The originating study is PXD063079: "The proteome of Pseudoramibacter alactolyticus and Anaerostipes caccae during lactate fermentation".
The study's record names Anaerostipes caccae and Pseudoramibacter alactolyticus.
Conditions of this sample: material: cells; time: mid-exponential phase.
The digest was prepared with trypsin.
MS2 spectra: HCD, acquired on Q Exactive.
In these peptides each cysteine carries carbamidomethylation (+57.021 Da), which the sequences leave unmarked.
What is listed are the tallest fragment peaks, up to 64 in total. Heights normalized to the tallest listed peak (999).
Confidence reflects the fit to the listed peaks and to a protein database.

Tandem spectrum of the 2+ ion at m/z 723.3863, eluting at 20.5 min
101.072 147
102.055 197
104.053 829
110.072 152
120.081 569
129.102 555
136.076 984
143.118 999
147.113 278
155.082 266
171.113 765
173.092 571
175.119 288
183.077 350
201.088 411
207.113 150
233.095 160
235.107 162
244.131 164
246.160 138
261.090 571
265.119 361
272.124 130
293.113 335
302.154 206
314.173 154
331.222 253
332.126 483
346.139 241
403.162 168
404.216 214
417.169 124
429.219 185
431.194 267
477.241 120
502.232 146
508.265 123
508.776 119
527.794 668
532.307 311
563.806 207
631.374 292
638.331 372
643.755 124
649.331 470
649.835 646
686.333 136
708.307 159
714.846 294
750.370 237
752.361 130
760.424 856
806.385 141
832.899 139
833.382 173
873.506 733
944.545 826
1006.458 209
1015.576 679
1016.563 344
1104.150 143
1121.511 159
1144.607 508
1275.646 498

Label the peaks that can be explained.
147.113 = y1; 404.216 = y3; 532.307 = y4; 631.374 = y5; 760.424 = y6; 873.506 = y7; 944.545 = y8; 1015.576 = y9; 1144.607 = y10; 1275.646 = y11; 638.331 = y11^2; 171.113 = b2; 302.154 = b3; 431.194 = b4; 502.232 = b5; 129.102 = y1-H2O; 563.806 = y10-H2O^2; 143.118 = a2; 173.092 = int(EA-CO); 183.077 = int(EA-H2O); 201.088 = int(EA); 233.095 = int(ME-CO); 261.090 = int(ME); 272.124 = int(EAA); 332.126 = int(MEA); 403.162 = int(MEAA); 101.072 = imm. Q; 102.055 = imm. E; 104.053 = imm. M

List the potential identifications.
AVMEAAIEVKQEK, confident

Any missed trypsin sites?
1, located after K10.

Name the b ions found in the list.
b2, b3, b4 and b5.

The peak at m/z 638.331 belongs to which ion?
That peak, m/z 638.331, is y11^2: the last 11 residues (MEAAIEVKQEK), charge 2+.